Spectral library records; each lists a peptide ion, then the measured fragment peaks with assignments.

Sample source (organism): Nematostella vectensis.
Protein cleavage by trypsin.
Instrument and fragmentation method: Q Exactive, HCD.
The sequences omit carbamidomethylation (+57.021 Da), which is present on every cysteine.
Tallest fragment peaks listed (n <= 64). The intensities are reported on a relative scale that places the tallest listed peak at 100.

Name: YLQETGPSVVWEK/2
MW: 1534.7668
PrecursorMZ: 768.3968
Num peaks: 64
110.072 4
119.050 3
120.081 7
129.103 7 y1-H2O
130.087 2 y1-NH3
131.118 2
136.076 100 imm Y
147.113 8 y1
159.091 2 imm W
173.128 3
175.119 2
181.097 3
182.081 4
200.103 3
230.114 4 internal QE-CO
233.129 45
235.108 10
241.083 4
242.150 7 internal LQ
244.094 2
249.161 35 a2
258.109 10 internal QE
258.145 3 y2-H2O
261.124 68
268.166 3
276.155 6 y2
277.155 15 b2
299.140 23
304.130 2
324.102 5
327.135 14
334.177 6
341.145 3 internal QET-H2O
345.145 17
359.157 4 internal QET
360.134 2
405.215 8 b3
406.176 5
422.733 4 y7(2+)
424.188 67
433.248 8
462.236 19 y3
508.208 5
523.197 3
559.258 22
561.305 12 y4
587.252 21
605.262 24
612.305 4
621.314 14 y11-H2O(2+)
636.282 3
844.459 13 y7
901.479 22 y8
955.417 9
1002.530 19 y9
1054.469 5
1113.556 3 y10-H2O
1131.567 16 y10
1201.541 4
1241.611 2 y11-H2O
1242.610 8 b11-H2O
1243.583 5
1259.622 7 y11
1260.609 5
Chance of being right: 99%

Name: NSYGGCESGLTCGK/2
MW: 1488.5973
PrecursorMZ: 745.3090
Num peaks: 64
115.051 6 internal GG
125.054 5
129.066 6
129.103 18 y1-H2O
133.043 14 imm C(cam)
136.076 100 imm Y
147.113 10 y1
157.062 17
173.129 6
174.088 35 a2
175.120 8
184.072 9 b2-H2O
199.072 9 internal ES-H2O
199.181 5
201.124 7
202.083 51 b2
204.135 20 y2
212.104 6
217.083 7 internal ES
221.093 6 internal YG
223.109 15
243.135 6
244.166 7
255.109 6
270.146 6
276.155 6
312.156 10
319.142 5
320.125 6
330.110 5
341.182 6
347.136 27 b3-H2O
348.123 6 b3-NH3
364.166 34 y3
365.146 31 b3
422.168 6 b4
465.214 41 y4
488.238 12
578.304 9 y5
582.302 6
635.321 27 y6
644.769 16 y12(2+)
701.386 15
702.372 7
722.352 42 y7
729.346 22
736.802 5 prec-NH3(2+)
737.339 5
758.347 5
833.379 6 y8-H2O
851.396 24 y8
875.439 9
946.469 12
947.458 5
970.489 28
1011.427 15 y9
1012.413 7
1030.442 13
1031.431 6
1068.448 30 y10
1107.469 5 y11-H2O
1125.471 96 y11
1159.481 9
1288.537 23 y12
Chance of being right: 99%